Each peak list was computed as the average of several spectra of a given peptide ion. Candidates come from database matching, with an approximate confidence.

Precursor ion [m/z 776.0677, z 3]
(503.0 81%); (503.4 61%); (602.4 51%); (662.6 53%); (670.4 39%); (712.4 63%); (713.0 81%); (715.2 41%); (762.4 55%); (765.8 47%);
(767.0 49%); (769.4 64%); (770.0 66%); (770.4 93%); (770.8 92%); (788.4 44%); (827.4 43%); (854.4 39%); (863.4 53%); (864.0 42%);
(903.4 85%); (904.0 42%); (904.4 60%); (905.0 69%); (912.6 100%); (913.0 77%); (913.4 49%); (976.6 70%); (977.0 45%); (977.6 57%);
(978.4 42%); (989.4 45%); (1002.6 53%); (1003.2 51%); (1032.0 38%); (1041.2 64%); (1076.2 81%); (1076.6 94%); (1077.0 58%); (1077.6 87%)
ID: KLEADLVQIQGEVDDAVQEAR [99%]
Elemental formula: C98H164N28O37 | Share of listed intensity explained: 39% | Order not shown by the fragments: K1-L6, I9-E12
Marked peaks: {"912.6": "b17(2+)", "1076.6": "b20(2+)", "903.4": "y8", "976.6": "b18(2+)", "770.0": "b14(2+)", "769.4": "b7", "1041.2": "b19(2+)", "712.4": "b13(2+)", "503.4": "y4", "1002.6": "y9", "602.4": "y5", "788.4": "y7", "827.4": "b15(2+)", "715.2": "y13(2+)", "670.4": "b6"}

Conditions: Taxon: Danio rerio. For these spectra the fragmentation method was CID. Fragment masses are of low resolution, good to about 0.5 m/z.